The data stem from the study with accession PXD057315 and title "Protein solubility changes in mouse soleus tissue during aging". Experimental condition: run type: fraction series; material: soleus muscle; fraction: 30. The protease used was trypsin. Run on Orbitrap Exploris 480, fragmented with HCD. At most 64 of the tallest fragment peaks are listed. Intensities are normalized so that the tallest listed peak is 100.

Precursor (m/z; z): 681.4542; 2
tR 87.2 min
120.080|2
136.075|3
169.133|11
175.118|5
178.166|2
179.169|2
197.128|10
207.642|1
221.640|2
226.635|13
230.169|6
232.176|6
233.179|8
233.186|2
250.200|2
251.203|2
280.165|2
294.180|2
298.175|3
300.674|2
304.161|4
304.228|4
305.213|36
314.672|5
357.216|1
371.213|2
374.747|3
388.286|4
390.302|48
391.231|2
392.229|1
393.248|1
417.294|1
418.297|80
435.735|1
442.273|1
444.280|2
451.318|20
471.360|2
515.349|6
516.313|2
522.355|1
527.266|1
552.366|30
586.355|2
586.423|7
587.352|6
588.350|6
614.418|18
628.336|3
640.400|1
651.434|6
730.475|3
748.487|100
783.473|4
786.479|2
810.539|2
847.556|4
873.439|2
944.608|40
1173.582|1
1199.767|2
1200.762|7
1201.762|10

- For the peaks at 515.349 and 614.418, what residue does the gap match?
  The match is valine (V): gap 99.069, residue mass 99.068.

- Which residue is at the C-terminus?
  K, that is, lysine.

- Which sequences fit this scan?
  (+304.21)-IPVPVTK(+304.21), very strong, 98%

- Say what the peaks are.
  int(PV-CO) (169.133); int(PV) (197.128); int(PVT-H2O) (280.165); int(PVP) (294.180); int(PVT) (298.175); tag ion (305.213); y4^2 (374.747); a1 (390.302); int(PVPV) (393.248); b1 (418.297); y1 (451.318); b2 (515.349); y2 (552.366); a3 (586.423); b3 (614.418); y3 (651.434); y4-H2O (730.475); y4 (748.487); b5 (810.539); y5 (847.556); y6 (944.608)

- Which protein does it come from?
  Titin (Ttn, A2ASS6), residues 10244 to 10250.

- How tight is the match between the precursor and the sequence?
  Theoretical m/z 681.4542; mass error -0.1 ppm.

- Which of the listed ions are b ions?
  b1, b2, b3 and b5.

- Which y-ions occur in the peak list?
  y1, y2, y3, y4, y5 and y6.